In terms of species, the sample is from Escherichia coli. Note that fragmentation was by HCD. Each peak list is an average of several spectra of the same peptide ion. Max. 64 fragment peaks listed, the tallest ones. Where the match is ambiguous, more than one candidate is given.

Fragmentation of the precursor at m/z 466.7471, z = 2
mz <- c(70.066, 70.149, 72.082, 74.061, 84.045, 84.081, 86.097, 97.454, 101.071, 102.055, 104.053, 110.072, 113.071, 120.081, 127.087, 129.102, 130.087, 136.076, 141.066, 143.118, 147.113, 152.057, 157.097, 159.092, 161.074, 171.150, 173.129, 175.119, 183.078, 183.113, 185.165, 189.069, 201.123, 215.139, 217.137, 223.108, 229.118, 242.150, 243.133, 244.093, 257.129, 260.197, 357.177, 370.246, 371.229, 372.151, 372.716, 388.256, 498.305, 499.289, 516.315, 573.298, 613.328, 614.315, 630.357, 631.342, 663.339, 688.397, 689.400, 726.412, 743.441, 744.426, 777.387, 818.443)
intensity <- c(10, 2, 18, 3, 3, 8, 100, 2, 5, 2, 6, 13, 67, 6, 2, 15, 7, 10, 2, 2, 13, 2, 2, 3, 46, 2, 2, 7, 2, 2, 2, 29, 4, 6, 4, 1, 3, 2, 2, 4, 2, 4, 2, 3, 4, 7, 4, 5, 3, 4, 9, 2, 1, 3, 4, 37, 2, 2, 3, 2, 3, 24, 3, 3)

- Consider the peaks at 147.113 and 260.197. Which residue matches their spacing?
  Spacing 113.084 -> leucine or isoleucine (L/I), residue mass 113.084.

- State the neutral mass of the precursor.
  With 1.00728 as the proton mass, (m/z − 1.00728) × 2 = 931.480 Da.

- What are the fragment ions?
  86.097: immonium L/I, 161.074: a(2), 631.342: y(5), 189.069: b(2), 744.426: y(6), 129.102: y(1)-H2O, 147.113: y(1), 516.315: y(4), 84.081: immonium K-NH3, 130.087: y(1)-NH3, 372.151: int N[Deamidated]QQ, 104.053: immonium M, 388.256: y(3), 101.071: immonium Q, 499.289: y(4)-NH3, 260.197: y(2), 244.093: int N[Deamidated]Q, 372.716: y(6)(2+), 201.123: int LN[Deamidated]-CO, 371.229: y(3)-NH3, 229.118: int LN[Deamidated], 84.045: immonium Q-NH3, 370.246: y(3)-H2O, 614.315: y(5)-NH3, 498.305: y(4)-H2O, 357.177: int LN[Deamidated]Q, 257.129: int QQ, 242.150: int QL

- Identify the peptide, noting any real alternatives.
  GMLN[Deamidated]QQLK, 0.99